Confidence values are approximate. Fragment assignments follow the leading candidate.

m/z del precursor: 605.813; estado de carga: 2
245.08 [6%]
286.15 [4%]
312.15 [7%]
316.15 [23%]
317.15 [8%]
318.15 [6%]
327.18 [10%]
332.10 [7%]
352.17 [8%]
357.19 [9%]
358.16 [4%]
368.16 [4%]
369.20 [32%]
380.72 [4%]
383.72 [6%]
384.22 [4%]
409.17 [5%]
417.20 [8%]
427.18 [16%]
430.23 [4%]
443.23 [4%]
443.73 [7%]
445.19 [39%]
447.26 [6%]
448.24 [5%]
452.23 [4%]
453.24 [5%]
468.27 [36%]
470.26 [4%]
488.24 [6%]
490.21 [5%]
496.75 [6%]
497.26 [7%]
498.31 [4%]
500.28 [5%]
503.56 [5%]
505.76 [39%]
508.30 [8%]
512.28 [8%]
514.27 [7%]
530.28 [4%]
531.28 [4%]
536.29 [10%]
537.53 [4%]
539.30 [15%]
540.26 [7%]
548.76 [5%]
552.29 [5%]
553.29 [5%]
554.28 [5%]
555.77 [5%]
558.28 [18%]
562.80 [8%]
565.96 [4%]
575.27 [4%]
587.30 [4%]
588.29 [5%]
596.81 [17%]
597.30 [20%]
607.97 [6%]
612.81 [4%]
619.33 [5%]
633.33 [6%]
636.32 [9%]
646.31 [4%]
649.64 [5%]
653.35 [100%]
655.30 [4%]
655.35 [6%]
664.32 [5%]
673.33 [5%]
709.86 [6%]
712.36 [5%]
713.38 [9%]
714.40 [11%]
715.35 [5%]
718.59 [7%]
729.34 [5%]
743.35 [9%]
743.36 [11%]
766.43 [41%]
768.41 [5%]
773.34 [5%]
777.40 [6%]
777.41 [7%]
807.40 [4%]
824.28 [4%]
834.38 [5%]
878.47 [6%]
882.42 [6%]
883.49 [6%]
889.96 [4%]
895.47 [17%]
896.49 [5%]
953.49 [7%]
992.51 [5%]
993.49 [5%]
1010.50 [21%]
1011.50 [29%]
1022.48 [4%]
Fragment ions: 653.35 y(6); 766.43 y(7); 505.76 y(9)²⁺; 445.19 b(4); 468.27 y(4); 369.20 y(3); 316.15 b(3); 1010.50 y(9); 597.30 precursor-NH3²⁺; 558.28 b(5); 596.81 precursor-H2O²⁺; 895.47 y(8); 427.18 b(4)-H2O; 539.30 y(5); 327.18 y(6)²⁺; 743.35 b(7); 636.32 y(6)-NH3; 417.20 a(4); 352.17 y(3)-NH3; 540.26 b(5)-H2O; 383.72 y(7)²⁺; 882.42 b(9)-NH3; 496.75 y(9)-H2O²⁺; 448.24 y(8)²⁺; 553.29 y(10)-H2O²⁺; 993.49 y(9)-NH3; 655.30 b(6)-NH3; 530.28 a(5)
Peptide: SLDEINAVGHR
Match confidence: high
Modified residues: none | Calculated monoisotopic mass: 1209.6102 Da | Intensity explained: 55% | Bonds covered: 7 of 10 | Stretches of unproven order: S1-L2, G9-R11

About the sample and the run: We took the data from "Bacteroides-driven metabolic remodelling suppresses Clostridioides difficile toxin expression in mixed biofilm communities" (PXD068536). The sample was taken from Phocaeicola dorei CL02T00C15. Sample details: strain: CL02T00C15; medium: SAB+ broth. Proteolysis was carried out with trypsin. Acquisition instrument: timsTOF Pro.